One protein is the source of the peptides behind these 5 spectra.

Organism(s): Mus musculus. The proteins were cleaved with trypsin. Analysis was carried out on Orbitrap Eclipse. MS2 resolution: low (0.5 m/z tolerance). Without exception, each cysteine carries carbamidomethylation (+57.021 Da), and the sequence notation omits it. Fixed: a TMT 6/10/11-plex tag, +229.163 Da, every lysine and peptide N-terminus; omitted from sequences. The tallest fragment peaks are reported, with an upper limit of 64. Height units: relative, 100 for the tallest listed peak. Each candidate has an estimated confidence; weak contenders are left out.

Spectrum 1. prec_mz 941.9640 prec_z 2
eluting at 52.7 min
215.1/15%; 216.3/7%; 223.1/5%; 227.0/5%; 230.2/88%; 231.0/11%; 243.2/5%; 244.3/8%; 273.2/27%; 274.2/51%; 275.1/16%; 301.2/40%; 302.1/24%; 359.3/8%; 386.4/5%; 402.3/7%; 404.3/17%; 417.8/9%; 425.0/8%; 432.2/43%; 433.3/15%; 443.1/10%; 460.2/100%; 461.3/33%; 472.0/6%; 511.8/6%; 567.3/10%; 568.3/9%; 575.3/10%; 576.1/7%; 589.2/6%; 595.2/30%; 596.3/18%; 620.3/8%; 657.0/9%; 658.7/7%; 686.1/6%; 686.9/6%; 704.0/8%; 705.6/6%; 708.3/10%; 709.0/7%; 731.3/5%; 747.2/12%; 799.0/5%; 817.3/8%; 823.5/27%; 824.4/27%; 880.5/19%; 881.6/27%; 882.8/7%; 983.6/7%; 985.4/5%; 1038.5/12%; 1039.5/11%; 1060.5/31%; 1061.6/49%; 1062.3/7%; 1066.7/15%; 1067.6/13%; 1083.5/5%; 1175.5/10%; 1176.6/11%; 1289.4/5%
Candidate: AMYIDGWIEDGEVR
How sure: very high, 99%
Alternatives: none
Marked peaks:
215.1/15% <unknown>; 216.3/7% <unknown>; 223.1/5% <unknown>; 227.0/5% <unknown>; 230.2/88% <unknown>; 231.0/11% <unknown>; 243.2/5% <unknown>; 244.3/8% <unknown>; 273.2/27% <a1>; 274.2/51% <y2>; 275.1/16% <unknown>; 301.2/40% <b1>; 302.1/24% <unknown>; 359.3/8% <unknown>; 386.4/5% <unknown>; 402.3/7% <unknown>; 404.3/17% <a2>; 417.8/9% <unknown>; 425.0/8% <unknown>; 432.2/43% <b2>; 433.3/15% <b2 13C>; 443.1/10% <y4-NH3>; 460.2/100% <y4>; 461.3/33% <y4 13C>; 472.0/6% <unknown>; 511.8/6% <unknown>; 567.3/10% <a3>; 568.3/9% <unknown>; 575.3/10% <y5>; 576.1/7% <unknown>; 589.2/6% <unknown>; 595.2/30% <b3>; 596.3/18% <unknown>; 620.3/8% <unknown>; 657.0/9% <unknown>; 658.7/7% <unknown>; 686.1/6% <unknown>; 686.9/6% <unknown>; 704.0/8% <unknown>; 705.6/6% <unknown>; 708.3/10% <b4>; 709.0/7% <unknown>; 731.3/5% <unknown>; 747.2/12% <unknown>; 799.0/5% <unknown>; 817.3/8% <y7>; 823.5/27% <b5>; 824.4/27% <unknown>; 880.5/19% <b6>; 881.6/27% <unknown>; 882.8/7% <unknown>; 983.6/7% <unknown>; 985.4/5% <y8-H2O>; 1038.5/12% <a7>; 1039.5/11% <unknown>; 1060.5/31% <y9>; 1061.6/49% <unknown>; 1062.3/7% <unknown>; 1066.7/15% <b7>; 1067.6/13% <b7 13C>; 1083.5/5% <unknown>; 1175.5/10% <y10>; 1176.6/11% <unknown>; 1289.4/5% <unknown>

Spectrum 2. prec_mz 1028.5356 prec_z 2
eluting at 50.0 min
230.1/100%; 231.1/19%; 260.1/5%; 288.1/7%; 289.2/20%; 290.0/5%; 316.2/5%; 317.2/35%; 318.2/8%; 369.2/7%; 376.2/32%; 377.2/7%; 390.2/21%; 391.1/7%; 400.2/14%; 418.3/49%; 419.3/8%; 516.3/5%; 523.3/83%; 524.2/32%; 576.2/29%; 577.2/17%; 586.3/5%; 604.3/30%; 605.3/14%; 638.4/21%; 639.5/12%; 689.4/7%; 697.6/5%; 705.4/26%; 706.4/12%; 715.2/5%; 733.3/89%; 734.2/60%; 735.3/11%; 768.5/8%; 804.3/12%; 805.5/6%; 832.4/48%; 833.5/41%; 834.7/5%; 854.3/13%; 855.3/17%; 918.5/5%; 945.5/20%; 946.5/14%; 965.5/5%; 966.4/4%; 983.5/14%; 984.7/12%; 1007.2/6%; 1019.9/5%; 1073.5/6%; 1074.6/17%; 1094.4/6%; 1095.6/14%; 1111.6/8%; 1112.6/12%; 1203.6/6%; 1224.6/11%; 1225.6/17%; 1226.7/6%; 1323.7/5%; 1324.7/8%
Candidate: STWEVIQESEDFK
How sure: very high, 99%
Alternatives: none
Marked peaks:
230.1/100% <unknown>; 231.1/19% <unknown>; 260.1/5% <unknown>; 288.1/7% <unknown>; 289.2/20% <a1>; 290.0/5% <unknown>; 316.2/5% <unknown>; 317.2/35% <b1>; 318.2/8% <unknown>; 369.2/7% <unknown>; 376.2/32% <y1>; 377.2/7% <y1 13C>; 390.2/21% <a2>; 391.1/7% <unknown>; 400.2/14% <b2-H2O>; 418.3/49% <b2>; 419.3/8% <b2 13C>; 516.3/5% <unknown>; 523.3/83% <y2>; 524.2/32% <y2 13C>; 576.2/29% <a3>; 577.2/17% <unknown>; 586.3/5% <b3-H2O>; 604.3/30% <b3>; 605.3/14% <b3 13C>; 638.4/21% <y3>; 639.5/12% <unknown>; 689.4/7% <unknown>; 697.6/5% <unknown>; 705.4/26% <a4>; 706.4/12% <unknown>; 715.2/5% <b4-H2O>; 733.3/89% <b4>; 734.2/60% <unknown>; 735.3/11% <unknown>; 768.5/8% <unknown>; 804.3/12% <unknown>; 805.5/6% <unknown>; 832.4/48% <b5>; 833.5/41% <unknown>; 834.7/5% <unknown>; 854.3/13% <y5>; 855.3/17% <unknown>; 918.5/5% <unknown>; 945.5/20% <b6>; 946.5/14% <b6 13C>; 965.5/5% <y6-H2O>; 966.4/4% <unknown>; 983.5/14% <y6>; 984.7/12% <unknown>; 1007.2/6% <unknown>; 1019.9/5% <unknown>; 1073.5/6% <b7>; 1074.6/17% <unknown>; 1094.4/6% <unknown>; 1095.6/14% <unknown>; 1111.6/8% <y7>; 1112.6/12% <unknown>; 1203.6/6% <unknown>; 1224.6/11% <y8>; 1225.6/17% <unknown>; 1226.7/6% <unknown>; 1323.7/5% <y9>; 1324.7/8% <unknown>

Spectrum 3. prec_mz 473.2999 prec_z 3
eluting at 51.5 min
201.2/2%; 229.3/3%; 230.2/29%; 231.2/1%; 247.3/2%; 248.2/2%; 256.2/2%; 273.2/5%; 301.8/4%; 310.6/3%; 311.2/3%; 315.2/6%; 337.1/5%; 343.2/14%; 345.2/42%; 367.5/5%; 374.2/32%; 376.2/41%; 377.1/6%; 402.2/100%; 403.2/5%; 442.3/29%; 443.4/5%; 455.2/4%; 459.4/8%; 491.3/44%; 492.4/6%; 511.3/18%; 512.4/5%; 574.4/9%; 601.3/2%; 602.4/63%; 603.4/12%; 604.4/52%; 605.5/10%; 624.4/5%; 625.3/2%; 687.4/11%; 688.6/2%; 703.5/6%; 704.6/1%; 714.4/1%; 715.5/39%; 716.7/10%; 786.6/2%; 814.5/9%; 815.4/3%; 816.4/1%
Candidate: IVCLVLDK
How sure: very high, 99%
Alternatives: none
Marked peaks:
201.2/2% <unknown>; 229.3/3% <unknown>; 230.2/29% <unknown>; 231.2/1% <unknown>; 247.3/2% <unknown>; 248.2/2% <unknown>; 256.2/2% <unknown>; 273.2/5% <unknown>; 301.8/4% <unknown>; 310.6/3% <unknown>; 311.2/3% <unknown>; 315.2/6% <a1>; 337.1/5% <unknown>; 343.2/14% <b1 or y4-H2O++>; 345.2/42% <unknown>; 367.5/5% <unknown>; 374.2/32% <unknown>; 376.2/41% <y1>; 377.1/6% <y1 13C>; 402.2/100% <unknown>; 403.2/5% <unknown>; 442.3/29% <b2>; 443.4/5% <b2 13C>; 455.2/4% <unknown>; 459.4/8% <unknown>; 491.3/44% <y2>; 492.4/6% <y2 13C>; 511.3/18% <unknown>; 512.4/5% <unknown>; 574.4/9% <a3>; 601.3/2% <unknown>; 602.4/63% <b3>; 603.4/12% <b3 13C>; 604.4/52% <y3>; 605.5/10% <y3 13C>; 624.4/5% <unknown>; 625.3/2% <unknown>; 687.4/11% <a4>; 688.6/2% <unknown>; 703.5/6% <y4>; 704.6/1% <y4 13C>; 714.4/1% <unknown>; 715.5/39% <b4>; 716.7/10% <b4 13C>; 786.6/2% <unknown>; 814.5/9% <b5>; 815.4/3% <b5 13C>; 816.4/1% <unknown>

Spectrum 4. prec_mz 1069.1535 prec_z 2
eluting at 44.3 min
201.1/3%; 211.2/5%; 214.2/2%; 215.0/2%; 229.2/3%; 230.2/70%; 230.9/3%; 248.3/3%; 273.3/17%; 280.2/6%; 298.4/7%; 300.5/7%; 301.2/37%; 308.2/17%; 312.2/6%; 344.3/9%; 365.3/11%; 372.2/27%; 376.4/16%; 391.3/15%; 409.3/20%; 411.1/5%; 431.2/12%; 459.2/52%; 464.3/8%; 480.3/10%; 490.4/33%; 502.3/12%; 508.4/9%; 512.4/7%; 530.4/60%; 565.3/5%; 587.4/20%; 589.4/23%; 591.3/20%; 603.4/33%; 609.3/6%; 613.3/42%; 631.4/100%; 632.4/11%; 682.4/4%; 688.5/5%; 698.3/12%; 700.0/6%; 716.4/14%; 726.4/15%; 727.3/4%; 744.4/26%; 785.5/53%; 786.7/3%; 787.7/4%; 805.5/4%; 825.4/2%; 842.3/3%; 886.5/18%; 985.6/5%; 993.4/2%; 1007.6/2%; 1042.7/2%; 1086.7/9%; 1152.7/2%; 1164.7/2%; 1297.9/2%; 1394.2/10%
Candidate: AASATLPPITVTPVVNK
How sure: very high, 99%
Alternatives: none
Marked peaks:
201.1/3% <unknown>; 211.2/5% <unknown>; 214.2/2% <unknown>; 215.0/2% <unknown>; 229.2/3% <unknown>; 230.2/70% <unknown>; 230.9/3% <unknown>; 248.3/3% <unknown>; 273.3/17% <a1>; 280.2/6% <unknown>; 298.4/7% <unknown>; 300.5/7% <unknown>; 301.2/37% <b1>; 308.2/17% <unknown>; 312.2/6% <unknown>; 344.3/9% <a2>; 365.3/11% <unknown>; 372.2/27% <b2>; 376.4/16% <y1>; 391.3/15% <unknown>; 409.3/20% <unknown>; 411.1/5% <unknown>; 431.2/12% <a3>; 459.2/52% <b3>; 464.3/8% <unknown>; 480.3/10% <unknown>; 490.4/33% <y2>; 502.3/12% <a4>; 508.4/9% <unknown>; 512.4/7% <b4-H2O>; 530.4/60% <b4>; 565.3/5% <unknown>; 587.4/20% <unknown>; 589.4/23% <y3>; 591.3/20% <unknown>; 603.4/33% <a5>; 609.3/6% <unknown>; 613.3/42% <b5-H2O>; 631.4/100% <b5>; 632.4/11% <b5 13C>; 682.4/4% <unknown>; 688.5/5% <y4>; 698.3/12% <unknown>; 700.0/6% <unknown>; 716.4/14% <a6>; 726.4/15% <b6-H2O>; 727.3/4% <b6-H2O 13C>; 744.4/26% <b6>; 785.5/53% <y5>; 786.7/3% <y5 13C>; 787.7/4% <unknown>; 805.5/4% <unknown>; 825.4/2% <unknown>; 842.3/3% <unknown>; 886.5/18% <y6>; 985.6/5% <y7>; 993.4/2% <unknown>; 1007.6/2% <unknown>; 1042.7/2% <unknown>; 1086.7/9% <y8>; 1152.7/2% <b10>; 1164.7/2% <unknown>; 1297.9/2% <unknown>; 1394.2/10% <unknown>

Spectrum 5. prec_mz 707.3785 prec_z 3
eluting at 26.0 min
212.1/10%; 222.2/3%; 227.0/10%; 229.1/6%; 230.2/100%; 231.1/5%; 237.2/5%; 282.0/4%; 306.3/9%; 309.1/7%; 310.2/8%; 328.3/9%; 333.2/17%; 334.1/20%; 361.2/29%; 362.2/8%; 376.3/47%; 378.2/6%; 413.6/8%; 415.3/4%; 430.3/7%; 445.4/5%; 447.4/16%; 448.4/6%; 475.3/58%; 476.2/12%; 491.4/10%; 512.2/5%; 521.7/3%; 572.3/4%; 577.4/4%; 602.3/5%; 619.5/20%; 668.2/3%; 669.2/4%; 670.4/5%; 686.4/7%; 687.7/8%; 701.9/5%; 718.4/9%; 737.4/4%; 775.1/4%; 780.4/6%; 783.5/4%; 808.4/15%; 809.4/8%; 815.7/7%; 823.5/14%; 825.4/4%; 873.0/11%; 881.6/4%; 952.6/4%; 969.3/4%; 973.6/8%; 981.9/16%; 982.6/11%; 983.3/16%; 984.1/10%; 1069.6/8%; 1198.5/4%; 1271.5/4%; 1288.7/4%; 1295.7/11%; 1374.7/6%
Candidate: MNPPRPETSYVQDK
How sure: very high, 99%
Alternatives: none
Marked peaks:
212.1/10% <unknown>; 222.2/3% <unknown>; 227.0/10% <unknown>; 229.1/6% <unknown>; 230.2/100% <unknown>; 231.1/5% <unknown>; 237.2/5% <unknown>; 282.0/4% <unknown>; 306.3/9% <unknown>; 309.1/7% <unknown>; 310.2/8% <y3++>; 328.3/9% <unknown>; 333.2/17% <a1>; 334.1/20% <unknown>; 361.2/29% <b1>; 362.2/8% <b1 13C>; 376.3/47% <y1>; 378.2/6% <unknown>; 413.6/8% <b5++>; 415.3/4% <unknown>; 430.3/7% <unknown>; 445.4/5% <unknown>; 447.4/16% <a2>; 448.4/6% <unknown>; 475.3/58% <b2>; 476.2/12% <b2 13C>; 491.4/10% <y2>; 512.2/5% <unknown>; 521.7/3% <unknown>; 572.3/4% <b3>; 577.4/4% <unknown>; 602.3/5% <unknown>; 619.5/20% <y3>; 668.2/3% <unknown>; 669.2/4% <unknown>; 670.4/5% <unknown>; 686.4/7% <unknown>; 687.7/8% <unknown>; 701.9/5% <b10++>; 718.4/9% <y4>; 737.4/4% <unknown>; 775.1/4% <y11++>; 780.4/6% <unknown>; 783.5/4% <unknown>; 808.4/15% <b5-NH3>; 809.4/8% <b5-NH3 13C>; 815.7/7% <b12++>; 823.5/14% <y12++>; 825.4/4% <b5>; 873.0/11% <b13++>; 881.6/4% <y5>; 952.6/4% <unknown>; 969.3/4% <unknown>; 973.6/8% <unknown>; 981.9/16% <unknown>; 982.6/11% <unknown>; 983.3/16% <unknown>; 984.1/10% <unknown>; 1069.6/8% <y7>; 1198.5/4% <y8>; 1271.5/4% <unknown>; 1288.7/4% <unknown>; 1295.7/11% <y9>; 1374.7/6% <unknown>

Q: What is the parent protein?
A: Calcium-activated chloride channel regulator 1 (Clca1, Q9D7Z6).

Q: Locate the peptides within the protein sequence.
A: STWEVIQESEDFK (272-284), IVCLVLDK (307-314), AASATLPPITVTPVVNK (584-600), AMYIDGWIEDGEVR (696-709), MNPPRPETSYVQDK (710-723).

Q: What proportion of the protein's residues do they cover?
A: 66 out of 913 residues (7%).